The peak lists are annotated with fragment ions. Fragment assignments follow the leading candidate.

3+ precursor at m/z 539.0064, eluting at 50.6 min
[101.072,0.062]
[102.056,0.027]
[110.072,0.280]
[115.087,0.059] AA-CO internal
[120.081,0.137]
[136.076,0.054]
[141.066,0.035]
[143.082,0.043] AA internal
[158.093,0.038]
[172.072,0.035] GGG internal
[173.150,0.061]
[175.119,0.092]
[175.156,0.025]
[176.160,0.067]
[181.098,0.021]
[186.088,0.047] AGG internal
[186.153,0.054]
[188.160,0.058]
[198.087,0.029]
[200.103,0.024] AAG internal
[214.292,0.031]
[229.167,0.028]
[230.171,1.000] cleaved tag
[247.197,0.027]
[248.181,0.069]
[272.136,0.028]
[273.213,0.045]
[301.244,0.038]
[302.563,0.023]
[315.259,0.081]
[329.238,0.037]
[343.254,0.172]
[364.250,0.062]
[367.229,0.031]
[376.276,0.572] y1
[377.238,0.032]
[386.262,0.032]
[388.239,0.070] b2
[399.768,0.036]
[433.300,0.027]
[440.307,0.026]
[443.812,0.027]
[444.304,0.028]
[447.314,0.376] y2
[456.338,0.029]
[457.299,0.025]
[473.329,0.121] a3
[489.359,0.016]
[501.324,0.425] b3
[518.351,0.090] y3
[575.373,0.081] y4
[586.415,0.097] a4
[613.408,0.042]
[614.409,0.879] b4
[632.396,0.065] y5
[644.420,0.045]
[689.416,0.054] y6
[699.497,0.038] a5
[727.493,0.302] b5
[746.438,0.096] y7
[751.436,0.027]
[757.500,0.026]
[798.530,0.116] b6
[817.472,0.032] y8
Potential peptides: {"[TMT6plex]-TGLLIAAGGGGAAK[TMT6plex]": "very strong"}
Modified residues: a TMT 6/10/11-plex tag on the N-terminus and a TMT 6/10/11-plex tag on K14
Elemental formula: C66[13C]8H129N17[15N]2O20
Share of listed intensity explained: 68%
Bonds covered: 12 of 13
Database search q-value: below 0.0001
Source protein: Guanine nucleotide-exchange factor SEC12 (Preb, Q9WUQ2)
Precursor neutral mass: 1613.997 Da

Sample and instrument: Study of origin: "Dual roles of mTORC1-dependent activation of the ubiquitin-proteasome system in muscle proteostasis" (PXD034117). Species: Mus musculus. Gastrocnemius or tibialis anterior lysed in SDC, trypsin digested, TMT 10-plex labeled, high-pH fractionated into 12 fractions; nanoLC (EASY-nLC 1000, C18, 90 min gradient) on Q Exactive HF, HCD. Experimental condition: material: skeletal muscle. The protein sample was treated with trypsin for digestion. Analysis was carried out on Q Exactive HF.